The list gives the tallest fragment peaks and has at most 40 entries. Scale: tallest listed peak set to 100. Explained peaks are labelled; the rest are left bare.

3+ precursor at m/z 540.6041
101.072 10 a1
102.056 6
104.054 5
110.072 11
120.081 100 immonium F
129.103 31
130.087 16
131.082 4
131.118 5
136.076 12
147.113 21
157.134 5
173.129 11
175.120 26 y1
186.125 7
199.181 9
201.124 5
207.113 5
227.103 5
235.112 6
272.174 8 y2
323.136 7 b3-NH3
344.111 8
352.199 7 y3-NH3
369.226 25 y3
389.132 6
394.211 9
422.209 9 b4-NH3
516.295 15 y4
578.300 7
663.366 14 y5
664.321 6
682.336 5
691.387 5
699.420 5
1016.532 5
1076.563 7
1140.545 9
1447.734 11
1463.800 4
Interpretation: QPNVQDFQFFPPR
Posterior probability: 90%
Alternatives: none close
Modifications: none
Theoretical neutral mass: 1618.7892 Da
Precursor mass error: +0.8 ppm
Neutral mass: 1618.790 Da
Order not fixed by the main ion series: Q1-Q8

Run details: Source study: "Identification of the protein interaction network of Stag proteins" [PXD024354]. The sample comes from Homo sapiens. The sample: strain: HCT116 RAD21-mAID-mClover OsTIR1; material: chromatin-bound protein immunoprecipitate. Protein digestion was performed with trypsin. MS instrument: Q Exactive. Multiply charged fragments may be listed at their singly charged m/z, since the data were charge-deconvoluted.